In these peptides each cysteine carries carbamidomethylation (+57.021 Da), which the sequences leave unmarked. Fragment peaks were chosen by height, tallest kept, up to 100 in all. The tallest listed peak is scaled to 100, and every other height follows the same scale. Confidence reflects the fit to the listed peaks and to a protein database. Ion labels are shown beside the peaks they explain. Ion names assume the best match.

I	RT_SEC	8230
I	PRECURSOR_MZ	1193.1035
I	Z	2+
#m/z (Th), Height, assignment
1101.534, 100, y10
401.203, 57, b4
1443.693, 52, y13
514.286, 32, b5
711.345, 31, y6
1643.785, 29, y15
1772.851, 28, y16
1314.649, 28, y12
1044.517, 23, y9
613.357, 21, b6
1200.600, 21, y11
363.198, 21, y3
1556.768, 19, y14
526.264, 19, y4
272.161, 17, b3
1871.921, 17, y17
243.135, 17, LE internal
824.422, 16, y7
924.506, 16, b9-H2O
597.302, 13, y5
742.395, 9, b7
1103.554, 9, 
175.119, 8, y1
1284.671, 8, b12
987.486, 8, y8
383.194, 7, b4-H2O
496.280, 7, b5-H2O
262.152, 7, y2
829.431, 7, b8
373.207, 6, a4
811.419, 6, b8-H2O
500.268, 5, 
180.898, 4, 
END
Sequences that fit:
  SALEIVESIENVGGYINAYTSR (0.99)
PTMs: none
Calculated mass: 2384.1860 Da
Error: +2.7 ppm
Explained intensity: 97%
Protein match: Peptidase M16 domain protein (Pden_4314, A1BA34)
Location: 62-83
Protein's organism: Paracoccus denitrificans
Neutral mass: 2384.192 Da
Residues whose order the peaks leave open: S1-L3

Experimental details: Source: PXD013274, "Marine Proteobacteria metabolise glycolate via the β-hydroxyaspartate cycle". This sample is of Paracoccus denitrificans PD1222 origin. Recorded for this sample: strain: PD1222; material: cells; time: mid-exponential phase; extract: SDS lysate, tryptic peptides (SP3). The digestion used trypsin. Tandem mass spectra were obtained on Q Exactive.